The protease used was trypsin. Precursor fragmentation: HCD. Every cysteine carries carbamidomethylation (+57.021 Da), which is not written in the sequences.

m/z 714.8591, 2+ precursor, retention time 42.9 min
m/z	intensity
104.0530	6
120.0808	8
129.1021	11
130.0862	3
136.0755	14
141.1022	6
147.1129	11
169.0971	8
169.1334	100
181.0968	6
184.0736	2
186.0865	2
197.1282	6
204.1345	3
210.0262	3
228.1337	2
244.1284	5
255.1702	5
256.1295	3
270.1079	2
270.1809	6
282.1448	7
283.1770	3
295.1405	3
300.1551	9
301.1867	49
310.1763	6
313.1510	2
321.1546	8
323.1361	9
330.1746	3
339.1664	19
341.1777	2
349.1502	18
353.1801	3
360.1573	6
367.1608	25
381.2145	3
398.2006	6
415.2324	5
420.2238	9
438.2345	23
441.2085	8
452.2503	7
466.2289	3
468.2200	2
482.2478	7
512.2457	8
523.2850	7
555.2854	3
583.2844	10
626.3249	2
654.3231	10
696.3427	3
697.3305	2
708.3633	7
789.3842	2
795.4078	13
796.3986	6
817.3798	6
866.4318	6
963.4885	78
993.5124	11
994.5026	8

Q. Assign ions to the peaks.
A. 147.1129: y1 | 310.1763: y2 | 381.2145: y3 | 452.2503: y4 | 523.2850: y5 | 708.3633: y7 | 795.4078: y8 | 398.2006: y8^2+ | 866.4318: y9 | 963.4885: y10 | 482.2478: y10^2+ | 270.1079: b3 | 367.1608: b4 | 466.2289: b5 | 129.1021: y1-18 | 130.0862: y1-17 | 349.1502: b4-18 | 339.1664: a4 | 438.2345: a5 | 256.1295: internal GTP | 313.1510: internal PASG | 441.2085: internal PASGQ | 512.2457: internal PASGQA | 136.0755: Y immonium

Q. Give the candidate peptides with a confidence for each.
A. (pyro)-QGTPVPASGQAAAYK
Estimated probability: 99%
Alternative assignments: none in contention

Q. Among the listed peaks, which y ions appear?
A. y1, y2, y3, y4, y5, y7, y8, y9 and y10.

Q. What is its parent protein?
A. Voltage-dependent R-type calcium channel subunit alpha-1E (CACNA1E, Q15878), residues 26 to 40.

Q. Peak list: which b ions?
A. b3, b4 and b5.

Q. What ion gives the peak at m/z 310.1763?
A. m/z 310.1763 is labelled y2, which refers to the last 2 residues (YK), charge 1+.